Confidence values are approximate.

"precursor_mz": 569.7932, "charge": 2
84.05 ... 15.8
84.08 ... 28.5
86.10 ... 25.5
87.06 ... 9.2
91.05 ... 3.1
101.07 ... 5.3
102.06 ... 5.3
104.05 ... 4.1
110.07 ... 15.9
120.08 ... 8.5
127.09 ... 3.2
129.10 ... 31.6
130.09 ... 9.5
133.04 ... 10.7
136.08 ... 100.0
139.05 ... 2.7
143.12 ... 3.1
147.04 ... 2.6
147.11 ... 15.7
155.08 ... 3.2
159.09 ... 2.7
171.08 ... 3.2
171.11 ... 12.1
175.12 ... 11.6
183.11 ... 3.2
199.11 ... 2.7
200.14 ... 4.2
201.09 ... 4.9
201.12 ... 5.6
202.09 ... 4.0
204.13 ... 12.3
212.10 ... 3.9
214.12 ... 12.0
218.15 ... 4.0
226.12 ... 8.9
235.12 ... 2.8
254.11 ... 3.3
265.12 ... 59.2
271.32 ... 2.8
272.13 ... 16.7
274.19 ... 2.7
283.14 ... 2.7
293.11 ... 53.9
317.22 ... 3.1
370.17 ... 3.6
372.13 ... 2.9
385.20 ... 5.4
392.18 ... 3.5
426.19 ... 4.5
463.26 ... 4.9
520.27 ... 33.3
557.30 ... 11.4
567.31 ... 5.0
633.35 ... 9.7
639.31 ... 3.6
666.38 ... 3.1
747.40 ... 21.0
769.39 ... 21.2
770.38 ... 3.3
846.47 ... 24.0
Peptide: YEVNIGSSAAK (near certain, 99%)
PTMs: none
Formula: C49H79N13O18
Calculated monoisotopic mass: 1137.5666 Da
Error: +4.6 ppm
Explained intensity: 70%
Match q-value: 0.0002
Protein's organism: Mus musculus
Stretches of unproven order: Y1-E2, S7-A9
Fragment ions:
84.05 ... 15.8 = E-H2O immonium
84.08 ... 28.5 = K-NH3 immonium
86.10 ... 25.5 = L/I immonium
87.06 ... 9.2 = N immonium
91.05 ... 3.1 = ?
101.07 ... 5.3 = ?
102.06 ... 5.3 = E immonium
104.05 ... 4.1 = ?
110.07 ... 15.9 = ?
120.08 ... 8.5 = ?
127.09 ... 3.2 = ?
129.10 ... 31.6 = y1-H2O
130.09 ... 9.5 = y1-NH3
133.04 ... 10.7 = ?
136.08 ... 100.0 = Y immonium
139.05 ... 2.7 = ?
143.12 ... 3.1 = int. IG-CO
147.04 ... 2.6 = ?
147.11 ... 15.7 = y1
155.08 ... 3.2 = ?
159.09 ... 2.7 = ?
171.08 ... 3.2 = ?
171.11 ... 12.1 = int. IG
175.12 ... 11.6 = ?
183.11 ... 3.2 = ?
199.11 ... 2.7 = ?
200.14 ... 4.2 = y2-H2O
201.09 ... 4.9 = ?
201.12 ... 5.6 = y2-NH3
202.09 ... 4.0 = ?
204.13 ... 12.3 = ?
212.10 ... 3.9 = ?
214.12 ... 12.0 = int. VN
218.15 ... 4.0 = y2
226.12 ... 8.9 = ?
235.12 ... 2.8 = ?
254.11 ... 3.3 = ?
265.12 ... 59.2 = a2
271.32 ... 2.8 = ?
272.13 ... 16.7 = ?
274.19 ... 2.7 = ?
283.14 ... 2.7 = ?
293.11 ... 53.9 = b2
317.22 ... 3.1 = ?
370.17 ... 3.6 = ?
372.13 ... 2.9 = ?
385.20 ... 5.4 = ?
392.18 ... 3.5 = b3
426.19 ... 4.5 = ?
463.26 ... 4.9 = y5
520.27 ... 33.3 = y6
557.30 ... 11.4 = ?
567.31 ... 5.0 = ?
633.35 ... 9.7 = y7
639.31 ... 3.6 = ?
666.38 ... 3.1 = ?
747.40 ... 21.0 = y8
769.39 ... 21.2 = ?
770.38 ... 3.3 = ?
846.47 ... 24.0 = y9

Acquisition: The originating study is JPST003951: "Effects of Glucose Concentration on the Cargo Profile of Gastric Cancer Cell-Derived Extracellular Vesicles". The sample is from Mus musculus. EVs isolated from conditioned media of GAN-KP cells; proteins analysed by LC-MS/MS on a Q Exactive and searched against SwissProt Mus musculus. Sample conditions: strain: GAN-KP gastric cancer cells; material: extracellular vesicles from conditioned medium. The protease here was trypsin. The data come from Q Exactive.